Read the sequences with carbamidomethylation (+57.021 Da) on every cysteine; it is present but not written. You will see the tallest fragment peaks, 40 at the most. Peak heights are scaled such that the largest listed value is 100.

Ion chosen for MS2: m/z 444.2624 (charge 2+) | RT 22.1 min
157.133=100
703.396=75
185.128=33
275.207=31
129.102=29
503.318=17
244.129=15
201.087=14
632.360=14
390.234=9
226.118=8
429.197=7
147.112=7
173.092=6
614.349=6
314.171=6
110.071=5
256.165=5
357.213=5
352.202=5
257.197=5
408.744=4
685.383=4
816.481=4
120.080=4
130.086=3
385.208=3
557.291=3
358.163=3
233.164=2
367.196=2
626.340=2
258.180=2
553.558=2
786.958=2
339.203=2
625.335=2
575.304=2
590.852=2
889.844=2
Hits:
1) ALAELDKK	99%
Modifications: none
Chemical formula: C39H70N10O13
Monoisotopic mass: 886.5124 Da
Intensity explained: 91%
Backbone bonds with an ion: 7 of 7
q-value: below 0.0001
Protein match: TIGR02757 family protein (Fjoh_2453, A5FH34)
Location: 222-229
Species: Flavobacterium johnsoniae
Order taken from the database: none
Assignments:
y1-H2O 129.102
y1-NH3 130.086
y1 147.112
a2 157.133
internal-AE-CO 173.092
b2 185.128
internal-AE 201.087
internal-DK 244.129
b3 256.165
y2-H2O 257.197
y2-NH3 258.180
y2 275.207
internal-LAE 314.171
y6++ 352.202
a4 357.213
internal-ELD 358.163
b4-H2O 367.196
b4 385.208
y3 390.234
y7++ 408.744
internal-AELD 429.197
y4 503.318
y5-H2O 614.349
y5 632.360
y6-H2O 685.383
y6 703.396
y7 816.481

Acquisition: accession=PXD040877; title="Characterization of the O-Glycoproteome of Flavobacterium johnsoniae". The sample analysed here came from Flavobacterium johnsoniae UW101. Experimental condition: strain: UW101; extract: SDS-PAGE gel bands, trypsin digest. The enzyme used for digestion was trypsin. Note that the instrument was Orbitrap Fusion Lumos.